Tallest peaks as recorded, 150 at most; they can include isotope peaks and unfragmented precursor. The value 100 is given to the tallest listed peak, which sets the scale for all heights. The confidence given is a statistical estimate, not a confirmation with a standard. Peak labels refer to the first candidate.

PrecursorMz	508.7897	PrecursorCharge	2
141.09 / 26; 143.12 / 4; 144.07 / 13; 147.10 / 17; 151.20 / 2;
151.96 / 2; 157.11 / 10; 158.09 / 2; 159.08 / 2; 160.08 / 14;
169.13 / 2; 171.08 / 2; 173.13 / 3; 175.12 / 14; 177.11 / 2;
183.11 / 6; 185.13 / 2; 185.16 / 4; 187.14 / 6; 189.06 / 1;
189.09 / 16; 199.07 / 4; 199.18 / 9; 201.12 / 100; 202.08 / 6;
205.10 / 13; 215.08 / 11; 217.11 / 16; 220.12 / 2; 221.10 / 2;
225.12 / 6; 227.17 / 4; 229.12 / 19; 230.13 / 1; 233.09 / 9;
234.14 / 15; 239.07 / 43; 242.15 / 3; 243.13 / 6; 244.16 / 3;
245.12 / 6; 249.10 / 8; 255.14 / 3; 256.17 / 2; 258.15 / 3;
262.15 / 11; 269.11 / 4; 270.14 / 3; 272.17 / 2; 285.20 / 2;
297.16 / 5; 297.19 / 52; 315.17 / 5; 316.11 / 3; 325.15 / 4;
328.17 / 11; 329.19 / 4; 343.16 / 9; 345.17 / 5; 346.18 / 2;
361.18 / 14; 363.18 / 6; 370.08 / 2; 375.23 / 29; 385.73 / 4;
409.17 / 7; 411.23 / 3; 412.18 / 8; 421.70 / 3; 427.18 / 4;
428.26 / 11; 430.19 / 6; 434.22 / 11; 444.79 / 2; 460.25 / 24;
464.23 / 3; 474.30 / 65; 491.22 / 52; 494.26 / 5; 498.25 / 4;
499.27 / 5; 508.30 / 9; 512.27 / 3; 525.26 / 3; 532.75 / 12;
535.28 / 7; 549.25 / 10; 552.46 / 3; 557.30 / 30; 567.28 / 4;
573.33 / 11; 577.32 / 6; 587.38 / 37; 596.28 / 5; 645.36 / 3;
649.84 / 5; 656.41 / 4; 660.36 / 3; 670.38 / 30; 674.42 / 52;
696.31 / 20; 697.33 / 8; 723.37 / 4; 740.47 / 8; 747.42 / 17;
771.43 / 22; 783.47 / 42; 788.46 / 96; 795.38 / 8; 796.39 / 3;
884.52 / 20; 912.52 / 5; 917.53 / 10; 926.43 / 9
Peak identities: {"175.12": "y(1)", "262.15": "y(2)", "375.23": "y(3)", "474.30": "y(4)", "587.38": "y(5)", "674.42": "y(6)", "788.46": "y(7)", "229.12": "b(2)", "343.16": "b(3)", "430.19": "b(4)", "157.11": "y(1)-H2O", "158.09": "y(1)-NH3", "245.12": "y(2)-NH3", "656.41": "y(6)-H2O", "771.43": "y(7)-NH3", "385.73": "y(7)-H2O(2+)", "884.52": "y(8)-NH3", "325.15": "b(3)-H2O", "412.18": "b(4)-H2O", "525.26": "b(5)-H2O", "201.12": "a(2)", "315.17": "a(3)"}
Best match: DLNSLVLSR (99%)
Mods: none; Chemical formula: C43H77N13O15; Calculated mass: 1015.5662 Da; Share of listed intensity explained: 39%; Residues the ladder does not order: D1-L2
Likely interfering peptide: MTLIEVGPR (2+), giving b(2) 233.09, y(2) 272.17, y(3) 329.19, b(3) 346.18, y(4) 428.26, y(5) 557.30, y(6) 670.38, y(7) 783.47

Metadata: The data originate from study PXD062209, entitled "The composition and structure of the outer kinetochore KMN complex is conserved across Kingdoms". Organism(s): Arabidopsis thaliana. Sample conditions: material: cell suspension culture; extract: GSrhino affinity purification, on-bead digest. Proteins were proteolysed with trypsin. Which instrument? Q Exactive.